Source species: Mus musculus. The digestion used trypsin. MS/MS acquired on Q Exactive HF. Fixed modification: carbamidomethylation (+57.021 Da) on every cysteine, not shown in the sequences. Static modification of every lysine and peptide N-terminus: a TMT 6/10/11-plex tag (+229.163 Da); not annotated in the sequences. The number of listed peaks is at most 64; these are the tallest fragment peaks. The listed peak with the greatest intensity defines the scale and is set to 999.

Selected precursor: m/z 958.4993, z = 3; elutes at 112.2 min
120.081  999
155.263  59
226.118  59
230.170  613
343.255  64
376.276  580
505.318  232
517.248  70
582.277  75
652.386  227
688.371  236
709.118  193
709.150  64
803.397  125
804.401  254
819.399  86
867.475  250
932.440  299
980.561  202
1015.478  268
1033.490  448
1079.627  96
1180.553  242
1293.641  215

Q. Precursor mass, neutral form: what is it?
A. That works out to 2872.476 Da: (m/z − 1.00728) × 3.

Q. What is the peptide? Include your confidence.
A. {"LTEDDETFLSANASAVLSQFEK": 0.99}

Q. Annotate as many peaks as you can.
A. 120.08 -> immonium F, 230.17 -> cleaved tag, 343.26 -> b1+, 376.28 -> y1+, 505.32 -> y2+, 652.39 -> y3+, 688.37 -> b4+, 803.40 -> b5+, 867.48 -> y5+, 932.44 -> b6+, 980.56 -> y6+, 1015.48 -> b7-H2O+, 1033.49 -> b7+, 1079.63 -> y7+, 1180.55 -> b8+, 1293.64 -> b9+

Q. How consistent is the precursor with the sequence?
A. Since the calculated m/z is 958.4989, the error works out to +0.4 ppm.

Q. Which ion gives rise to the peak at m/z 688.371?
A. The peak at m/z 688.371 is the ion b4+, which here means the first 4 residues (LTED), charge 1+.